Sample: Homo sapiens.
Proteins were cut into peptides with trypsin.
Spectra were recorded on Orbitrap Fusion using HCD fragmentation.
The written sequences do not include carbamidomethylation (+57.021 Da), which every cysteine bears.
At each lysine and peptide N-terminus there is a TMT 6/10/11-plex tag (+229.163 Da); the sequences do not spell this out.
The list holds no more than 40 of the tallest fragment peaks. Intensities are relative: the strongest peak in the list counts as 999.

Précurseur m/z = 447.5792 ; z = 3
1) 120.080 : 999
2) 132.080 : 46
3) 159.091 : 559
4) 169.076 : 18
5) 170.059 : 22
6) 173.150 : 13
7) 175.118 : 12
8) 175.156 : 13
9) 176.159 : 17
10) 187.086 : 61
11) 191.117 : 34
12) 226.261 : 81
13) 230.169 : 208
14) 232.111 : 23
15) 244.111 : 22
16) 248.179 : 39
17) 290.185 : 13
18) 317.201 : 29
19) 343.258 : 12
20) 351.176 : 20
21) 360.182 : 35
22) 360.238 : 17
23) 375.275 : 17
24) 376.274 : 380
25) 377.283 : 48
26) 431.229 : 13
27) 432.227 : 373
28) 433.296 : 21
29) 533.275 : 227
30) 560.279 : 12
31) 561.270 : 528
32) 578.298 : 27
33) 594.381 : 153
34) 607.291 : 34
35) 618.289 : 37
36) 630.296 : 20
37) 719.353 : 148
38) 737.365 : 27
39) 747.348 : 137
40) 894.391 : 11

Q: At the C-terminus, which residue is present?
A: Lysine, written K.

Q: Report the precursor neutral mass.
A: It is 1339.716 Da, since (m/z − 1.00728) × 3 gives that value.

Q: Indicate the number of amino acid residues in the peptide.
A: 7 residues.

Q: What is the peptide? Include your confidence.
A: {"SDEWFAK": "very likely, 85%", "none of these": "long shot, 15%"}

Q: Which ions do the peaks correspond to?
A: {"immonium F": 120.080, "immonium W": 159.091, "b3": 561.270, "y1": 376.274, "b2": 432.227, "a3": 533.275, "intact tag": 230.169, "y3": 594.381, "a4": 719.353, "b4": 747.348, "b1": 317.201}

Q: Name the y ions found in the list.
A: y1 and y3.